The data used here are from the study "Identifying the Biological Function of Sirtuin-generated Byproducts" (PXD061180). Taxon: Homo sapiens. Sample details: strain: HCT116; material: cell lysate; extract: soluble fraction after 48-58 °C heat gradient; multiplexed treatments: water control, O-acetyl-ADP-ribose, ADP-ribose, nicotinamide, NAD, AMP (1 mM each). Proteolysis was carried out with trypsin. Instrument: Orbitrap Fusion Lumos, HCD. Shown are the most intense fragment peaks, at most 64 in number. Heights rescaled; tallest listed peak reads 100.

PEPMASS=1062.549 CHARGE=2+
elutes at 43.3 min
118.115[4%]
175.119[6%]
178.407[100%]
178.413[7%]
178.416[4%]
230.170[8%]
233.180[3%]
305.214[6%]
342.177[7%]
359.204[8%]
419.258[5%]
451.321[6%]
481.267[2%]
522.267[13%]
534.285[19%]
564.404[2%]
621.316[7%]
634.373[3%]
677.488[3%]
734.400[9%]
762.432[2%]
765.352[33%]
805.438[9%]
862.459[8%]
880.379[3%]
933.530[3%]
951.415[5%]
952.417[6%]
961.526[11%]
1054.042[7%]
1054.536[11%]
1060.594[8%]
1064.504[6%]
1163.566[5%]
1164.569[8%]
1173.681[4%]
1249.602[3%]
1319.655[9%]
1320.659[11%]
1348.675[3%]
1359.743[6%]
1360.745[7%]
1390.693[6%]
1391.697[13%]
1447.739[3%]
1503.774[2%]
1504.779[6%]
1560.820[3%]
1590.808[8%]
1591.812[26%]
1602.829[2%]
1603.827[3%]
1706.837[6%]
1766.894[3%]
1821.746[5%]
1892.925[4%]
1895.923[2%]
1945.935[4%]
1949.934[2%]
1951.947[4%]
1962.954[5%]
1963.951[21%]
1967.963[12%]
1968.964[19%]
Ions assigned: {"175.119": "y1", "359.204": "y3", "522.267": "y4", "765.352": "y6", "880.379": "y7", "951.415": "y8", "1064.504": "y9", "1163.566": "y10", "1319.655": "y12", "1390.693": "y13", "1503.774": "y14", "1590.808": "y15", "419.258": "b1", "534.285": "b2", "621.316": "b3", "734.400": "b4", "805.438": "b5", "862.459": "b6", "961.526": "b7", "1060.594": "b8", "1173.681": "b9", "1359.743": "b11", "1602.829": "b13", "342.177": "y3-NH3", "933.530": "a7", "1054.042": "precursor-NH3++", "305.214": "whole tag", "952.417": "y8 M+1", "1054.536": "precursor-NH3++ M+1", "1164.569": "y10 M+1", "1320.659": "y12 M+1", "1360.745": "b11 M+1", "1603.827": "b13 M+1"}
Assignment: (+304.21)-NDSLAGVVIADNEYPSR
ID confidence: almost certain
Bond coverage: 14 of 16
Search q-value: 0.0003
Taxon: Homo sapiens
Observed mass: 2123.083 Da
Order not shown by the fragments: N12-E13, P15-S16